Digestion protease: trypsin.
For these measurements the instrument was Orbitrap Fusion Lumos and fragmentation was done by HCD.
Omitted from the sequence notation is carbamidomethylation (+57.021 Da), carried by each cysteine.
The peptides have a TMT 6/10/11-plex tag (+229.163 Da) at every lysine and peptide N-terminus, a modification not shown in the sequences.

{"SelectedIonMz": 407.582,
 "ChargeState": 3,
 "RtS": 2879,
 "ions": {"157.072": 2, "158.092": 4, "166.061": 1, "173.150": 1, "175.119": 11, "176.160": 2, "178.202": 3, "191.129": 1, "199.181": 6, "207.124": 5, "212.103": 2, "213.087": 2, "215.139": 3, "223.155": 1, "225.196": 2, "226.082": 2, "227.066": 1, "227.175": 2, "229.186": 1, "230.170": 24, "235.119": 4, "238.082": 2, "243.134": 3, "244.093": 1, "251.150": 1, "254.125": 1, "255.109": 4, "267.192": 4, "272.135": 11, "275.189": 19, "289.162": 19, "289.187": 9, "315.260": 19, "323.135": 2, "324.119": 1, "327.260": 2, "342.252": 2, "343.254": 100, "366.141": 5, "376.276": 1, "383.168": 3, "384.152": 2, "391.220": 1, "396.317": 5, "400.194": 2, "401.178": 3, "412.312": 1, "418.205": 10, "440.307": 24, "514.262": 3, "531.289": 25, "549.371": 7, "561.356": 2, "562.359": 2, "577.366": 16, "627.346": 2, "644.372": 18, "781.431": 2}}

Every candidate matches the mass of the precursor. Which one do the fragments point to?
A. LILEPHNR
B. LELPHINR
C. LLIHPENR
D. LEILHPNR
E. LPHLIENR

Option E, LPHLIENR. Matched b and y fragment ions: 3 for A, 3 for B, 4 for C, 3 for D and 11 for E.

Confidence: confident, 99%
Annotated peaks: 158.092 y1-NH3, 175.119 y1, 199.181 int(LI-CO), 207.124 int(PH-CO), 215.139 int(IE-CO), 223.155 int(HL-CO), 226.082 int(EN-H2O), 227.175 int(LI), 230.170 tag ion, 235.119 int(PH), 243.134 int(IE), 244.093 int(EN), 251.150 int(HL), 272.135 y2-NH3, 289.162 y2, 289.187 b3++, 315.260 a1, 343.254 b1, 391.220 y6++, 400.194 y3-H2O, 401.178 y3-NH3, 412.312 a2, 418.205 y3, 440.307 b2, 514.262 y4-NH3, 531.289 y4, 549.371 a3, 577.366 b3, 627.346 y5-NH3, 644.372 y5, 781.431 y6